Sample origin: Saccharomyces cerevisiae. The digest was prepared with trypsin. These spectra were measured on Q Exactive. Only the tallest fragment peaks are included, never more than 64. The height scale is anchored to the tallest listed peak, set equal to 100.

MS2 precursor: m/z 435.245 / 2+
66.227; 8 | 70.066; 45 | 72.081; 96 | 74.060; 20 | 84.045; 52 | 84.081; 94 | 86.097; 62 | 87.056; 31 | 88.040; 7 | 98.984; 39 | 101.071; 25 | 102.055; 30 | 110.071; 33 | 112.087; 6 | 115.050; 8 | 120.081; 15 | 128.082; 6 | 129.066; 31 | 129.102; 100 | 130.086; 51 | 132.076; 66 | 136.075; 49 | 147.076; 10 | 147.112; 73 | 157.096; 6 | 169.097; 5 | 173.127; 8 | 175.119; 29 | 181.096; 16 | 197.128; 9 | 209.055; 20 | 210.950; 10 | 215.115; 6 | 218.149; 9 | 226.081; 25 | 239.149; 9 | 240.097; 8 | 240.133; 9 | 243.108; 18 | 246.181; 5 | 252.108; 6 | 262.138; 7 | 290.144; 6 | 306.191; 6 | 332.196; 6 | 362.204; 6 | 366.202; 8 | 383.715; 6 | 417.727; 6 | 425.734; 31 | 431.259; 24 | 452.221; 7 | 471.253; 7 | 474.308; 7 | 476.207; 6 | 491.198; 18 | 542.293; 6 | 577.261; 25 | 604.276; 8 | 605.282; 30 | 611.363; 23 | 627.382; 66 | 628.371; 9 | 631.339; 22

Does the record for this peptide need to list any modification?
Modifications to report: none.

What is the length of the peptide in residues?
Number of residues: 8.

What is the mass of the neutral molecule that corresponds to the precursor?
868.475 Da, from (m/z − 1.00728) × 2.

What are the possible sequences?
NQPVVNAK (confidence 0.99)

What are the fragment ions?
immonium P	70.066
immonium V	72.081
immonium Q-NH3	84.045
immonium K-NH3	84.081
a(1)+	87.056
immonium Q	101.071
y(1)-H2O+	129.102
y(1)-NH3+	130.086
y(1)+	147.112
a(2)+	215.115
y(2)+	218.149
b(2)-NH3+	226.081
b(2)+	243.108
y(3)+	332.196
y(4)+	431.259
y(6)+	627.382